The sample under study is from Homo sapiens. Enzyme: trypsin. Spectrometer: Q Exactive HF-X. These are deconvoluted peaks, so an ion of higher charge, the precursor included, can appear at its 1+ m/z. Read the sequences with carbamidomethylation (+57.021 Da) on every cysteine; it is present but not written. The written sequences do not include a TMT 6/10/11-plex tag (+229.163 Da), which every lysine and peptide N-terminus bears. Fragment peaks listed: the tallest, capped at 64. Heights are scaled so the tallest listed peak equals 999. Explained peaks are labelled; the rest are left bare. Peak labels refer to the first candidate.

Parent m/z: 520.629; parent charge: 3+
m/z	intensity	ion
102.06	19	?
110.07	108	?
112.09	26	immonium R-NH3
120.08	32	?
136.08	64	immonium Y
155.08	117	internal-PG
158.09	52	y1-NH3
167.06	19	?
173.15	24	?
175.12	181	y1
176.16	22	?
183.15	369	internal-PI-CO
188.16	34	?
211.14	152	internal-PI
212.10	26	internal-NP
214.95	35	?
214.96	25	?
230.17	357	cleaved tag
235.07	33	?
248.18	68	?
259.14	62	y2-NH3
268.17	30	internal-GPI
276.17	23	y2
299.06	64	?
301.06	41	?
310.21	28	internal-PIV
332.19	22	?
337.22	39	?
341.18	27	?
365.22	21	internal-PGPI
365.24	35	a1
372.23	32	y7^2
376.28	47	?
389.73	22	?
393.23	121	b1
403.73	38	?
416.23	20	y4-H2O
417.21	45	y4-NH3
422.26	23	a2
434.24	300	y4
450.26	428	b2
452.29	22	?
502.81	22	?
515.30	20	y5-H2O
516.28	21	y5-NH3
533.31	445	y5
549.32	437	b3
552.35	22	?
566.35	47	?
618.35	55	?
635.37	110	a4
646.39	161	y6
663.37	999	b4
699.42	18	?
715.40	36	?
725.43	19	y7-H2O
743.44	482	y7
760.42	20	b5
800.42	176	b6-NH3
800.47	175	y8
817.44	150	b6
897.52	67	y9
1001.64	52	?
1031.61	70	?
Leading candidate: YGVNPGPIVGTTR, probability 99%
PTMs: only the fixed ones | Elemental formula: C67[13C]4H115N18[15N]O20 | Calculated monoisotopic mass: 1558.8670 Da | Share of listed intensity explained: 85% | Bonds covered: 11 of 12 | Precursor neutral mass: 1558.865 Da